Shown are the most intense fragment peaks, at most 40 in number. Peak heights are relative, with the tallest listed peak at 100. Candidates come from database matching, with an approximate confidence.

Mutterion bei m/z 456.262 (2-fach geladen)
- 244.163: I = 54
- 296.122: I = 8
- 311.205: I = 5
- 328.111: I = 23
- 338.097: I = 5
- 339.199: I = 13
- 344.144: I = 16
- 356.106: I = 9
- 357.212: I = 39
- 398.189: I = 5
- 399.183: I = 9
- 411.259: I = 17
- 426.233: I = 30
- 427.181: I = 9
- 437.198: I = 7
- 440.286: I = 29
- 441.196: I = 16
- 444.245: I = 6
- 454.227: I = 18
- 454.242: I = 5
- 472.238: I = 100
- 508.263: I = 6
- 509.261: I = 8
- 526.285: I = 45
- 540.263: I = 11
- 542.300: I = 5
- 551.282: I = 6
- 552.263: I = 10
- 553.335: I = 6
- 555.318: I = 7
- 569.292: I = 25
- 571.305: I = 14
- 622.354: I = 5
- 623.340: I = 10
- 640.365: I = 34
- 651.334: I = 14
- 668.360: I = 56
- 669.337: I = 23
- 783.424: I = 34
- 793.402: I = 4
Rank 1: KLDDPVPK
Chance of being right: 0.99
Formula: C41H70N10O13
Calculated mass: 910.5124 Da
Intensity explained: 68%
Bonds covered: 5 of 7
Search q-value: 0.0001
Precursor neutral mass: 910.509 Da
Residues the ladder does not order: L2-D3, P7-K8
Explained peaks:
ion	m/z
y2	244.163
DDP internal	328.111
b3-H2O	339.199
LDD internal	344.144
b3	357.212
DDPV internal	427.181
y4	440.286
LDDP internal	441.196
a4	444.245
b4-H2O	454.227
b4	472.238
b5-H2O	551.282
b5-NH3	552.263
y5	555.318
b5	569.292
a6	640.365
b6-NH3	651.334
b6	668.360
y7	783.424

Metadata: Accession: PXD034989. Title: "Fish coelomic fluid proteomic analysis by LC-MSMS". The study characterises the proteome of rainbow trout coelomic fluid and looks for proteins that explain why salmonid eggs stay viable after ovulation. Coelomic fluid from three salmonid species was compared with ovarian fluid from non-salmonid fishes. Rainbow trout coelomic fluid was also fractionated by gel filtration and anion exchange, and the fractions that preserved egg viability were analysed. The digesting enzyme was trypsin. Instrument = timsTOF Pro.